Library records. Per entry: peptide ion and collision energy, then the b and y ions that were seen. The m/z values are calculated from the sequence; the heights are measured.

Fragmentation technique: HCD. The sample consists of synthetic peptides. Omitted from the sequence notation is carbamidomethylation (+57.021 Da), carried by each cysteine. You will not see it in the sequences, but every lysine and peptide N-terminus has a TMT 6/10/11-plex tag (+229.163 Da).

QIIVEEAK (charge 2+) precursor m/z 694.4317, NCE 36
358.229 100 b1
376.276 31 y1
447.313 39 y2
471.313 76 b2
576.355 30 y3
584.397 61 b3
683.465 37 b4
705.398 42 y4
804.466 55 y5
812.508 27 b5
917.551 51 y6
941.551 28 b6
1012.588 13 b7
1030.635 41 y7

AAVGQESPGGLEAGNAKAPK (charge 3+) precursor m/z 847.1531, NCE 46
301.207 68 b1
372.244 100 b2
376.276 26 y1
451.315 4 y4++
471.313 51 b3
473.328 90 y2
486.834 2 y5++
528.334 28 b4
543.855 2 y6++
544.366 23 y3
572.366 6 y7++
607.885 5 y8++
656.393 33 b5
672.406 3 y9++
757.459 12 y11++
785.435 32 b6
834.496 2 y13++
872.468 21 b7
901.624 5 y4
972.661 2 y5
1026.542 3 b9
1083.563 5 b10
1143.725 2 y7
1214.762 1 y8
1325.690 2 b12

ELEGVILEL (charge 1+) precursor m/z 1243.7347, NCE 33
359.213 25 b1
472.297 18 b2
601.339 38 b3
658.361 57 b4
757.429 100 b5
870.513 72 b6
983.597 36 b7
1112.640 27 b8

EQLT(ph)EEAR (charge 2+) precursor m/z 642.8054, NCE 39
175.119 49 y1
246.156 100 y2
359.213 29 b1
375.199 21 y3
487.271 32 b2
504.241 11 y4
600.355 14 b3